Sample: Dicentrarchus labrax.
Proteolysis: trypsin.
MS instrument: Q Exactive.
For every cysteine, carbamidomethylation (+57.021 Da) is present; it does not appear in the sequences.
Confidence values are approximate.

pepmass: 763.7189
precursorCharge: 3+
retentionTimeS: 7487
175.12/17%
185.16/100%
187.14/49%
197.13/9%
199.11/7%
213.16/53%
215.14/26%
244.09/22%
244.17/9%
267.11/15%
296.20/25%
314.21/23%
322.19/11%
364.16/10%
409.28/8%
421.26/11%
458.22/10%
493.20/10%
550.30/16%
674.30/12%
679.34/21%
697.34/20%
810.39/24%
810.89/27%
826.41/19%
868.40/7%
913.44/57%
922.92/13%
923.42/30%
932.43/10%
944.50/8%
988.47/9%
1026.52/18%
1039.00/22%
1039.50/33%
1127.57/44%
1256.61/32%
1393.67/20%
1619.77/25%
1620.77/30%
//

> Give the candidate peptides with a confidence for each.
1) VLTIQDPEHETLSFEEVFR, 99%

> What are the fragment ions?
a2	185.16
y7	913.44
b2	213.16
int. LT-CO	187.14
y9	1127.57
y17 2+ M+1	1039.50
y10	1256.61
y15-NH3 2+	923.42
y13 M+1	1620.77
y13 2+ M+1	810.89
int. LT	215.14
y13	1619.77
b3-H2O	296.20
y13 2+	810.39
b3	314.21
y17 2+	1039.00
int. QD	244.09
y5	679.34
y11	1393.67
y11 2+	697.34
y6	826.41
y8	1026.52
y1	175.12
y4	550.30
int. EH	267.11
y15-H2O 2+	922.92
y2	322.19
y3	421.26
int. TIQD	458.22
int. PEHE	493.20
int. PEH	364.16
y16 2+	988.47
int. LT-H2O	197.13
b4-H2O	409.28

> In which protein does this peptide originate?
Guanine deaminase (gda, A0A8P4KJT6), residues 354 to 372.

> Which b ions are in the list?
b2 and b3.

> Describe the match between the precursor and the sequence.
Against the calculated m/z of 763.7181, the error is +1.0 ppm.